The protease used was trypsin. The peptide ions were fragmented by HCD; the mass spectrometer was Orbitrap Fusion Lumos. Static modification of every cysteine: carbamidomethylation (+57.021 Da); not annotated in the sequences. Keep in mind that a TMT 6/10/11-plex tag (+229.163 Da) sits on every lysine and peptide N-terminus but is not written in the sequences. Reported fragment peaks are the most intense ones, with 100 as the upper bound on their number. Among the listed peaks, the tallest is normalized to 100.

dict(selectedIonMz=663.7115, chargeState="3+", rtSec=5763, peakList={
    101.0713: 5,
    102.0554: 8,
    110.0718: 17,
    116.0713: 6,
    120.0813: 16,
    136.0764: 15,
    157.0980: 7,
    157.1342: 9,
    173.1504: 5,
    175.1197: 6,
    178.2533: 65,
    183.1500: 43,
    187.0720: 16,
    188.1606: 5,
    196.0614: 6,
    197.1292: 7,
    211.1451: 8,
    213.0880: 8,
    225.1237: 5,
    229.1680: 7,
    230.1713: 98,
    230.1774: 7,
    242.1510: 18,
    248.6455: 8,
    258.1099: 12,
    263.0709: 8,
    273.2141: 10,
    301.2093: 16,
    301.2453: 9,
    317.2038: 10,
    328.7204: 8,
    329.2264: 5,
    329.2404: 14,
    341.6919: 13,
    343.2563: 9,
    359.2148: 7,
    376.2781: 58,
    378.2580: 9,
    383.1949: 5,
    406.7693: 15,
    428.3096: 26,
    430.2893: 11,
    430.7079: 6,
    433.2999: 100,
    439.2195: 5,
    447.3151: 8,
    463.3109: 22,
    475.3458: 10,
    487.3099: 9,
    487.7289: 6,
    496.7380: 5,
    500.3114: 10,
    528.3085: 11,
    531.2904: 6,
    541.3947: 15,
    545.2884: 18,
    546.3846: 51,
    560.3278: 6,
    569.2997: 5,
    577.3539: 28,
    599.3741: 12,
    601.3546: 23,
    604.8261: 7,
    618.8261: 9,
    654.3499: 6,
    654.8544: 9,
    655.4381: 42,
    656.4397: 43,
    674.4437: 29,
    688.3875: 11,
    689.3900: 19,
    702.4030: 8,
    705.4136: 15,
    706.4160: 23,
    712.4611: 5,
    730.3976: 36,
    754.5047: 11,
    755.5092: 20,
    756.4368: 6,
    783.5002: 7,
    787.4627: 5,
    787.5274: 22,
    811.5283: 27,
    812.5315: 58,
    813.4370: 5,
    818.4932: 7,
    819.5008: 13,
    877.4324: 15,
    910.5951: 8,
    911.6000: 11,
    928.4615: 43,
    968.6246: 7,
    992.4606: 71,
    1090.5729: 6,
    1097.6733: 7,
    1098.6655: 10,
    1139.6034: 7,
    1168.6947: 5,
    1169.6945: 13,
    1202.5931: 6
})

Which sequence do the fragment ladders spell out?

The precursor ion (m/z 663.7115, charge 3+) has a neutral mass of 1988.113 Da.

y ions read from the C-terminal end; the starting point is water plus a proton (19.018):
y1 376.2781: +357.2603 = K(+229.16)
y2 433.2999: +57.0218 = G
y3 546.3846: +113.0847 = L/I
y4 674.4437: +128.0591 = Q
y5 787.5274: +113.0837 = L/I
Delta mass, final y ion to intact peptide (MH+): 1201.59 = a gap that this step does not resolve

From the N-terminus, the b series, with one proton (1.007) as its origin:
b1 317.2038: +316.1965 = S with the terminal +229.16
b2 430.2893: +113.0855 = L/I
b3 487.3099: +57.0206 = G
b4 601.3546: +114.0447 = N
b5 730.3976: +129.0430 = E
b6 877.4324: +147.0348 = M(+15.99)
b7 992.4606: +115.0282 = D
b9 1202.5931: +210.1325 = a gap that may be L/I + P (this step gives no order)

Result: SLGNEM[Oxidation]D[gap 210.1325]LQLGK, incomplete where a mass is shown. L is written for L/I.

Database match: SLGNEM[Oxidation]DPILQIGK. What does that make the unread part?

- PI: calculated 210.137, observed 210.1325
Total: 1988.102 Da calculated, 1988.113 Da from the precursor.

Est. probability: 0.99
Interpreted peaks:
101.0713  immonium Q
102.0554  immonium E
230.1713  intact tag
317.2038  b1
376.2781  y1
430.2893  b2
433.2999  y2
487.3099  b3
546.3846  y3
601.3546  b4
674.4437  y4
702.4030  a5
730.3976  b5
787.5274  y5
813.4370  b6-CH4SO
877.4324  b6
928.4615  b7-CH4SO
992.4606  b7
1202.5931  b9
Likely interfering peptide: VVINVGVGEAIQNSK (3+), giving b2 428.3096, y2 463.3109, b3 541.3947, y3 577.3539, b4 655.4381, y4 705.4136, b5 754.5047, b6 811.5283, y5 818.4932, b7 910.5951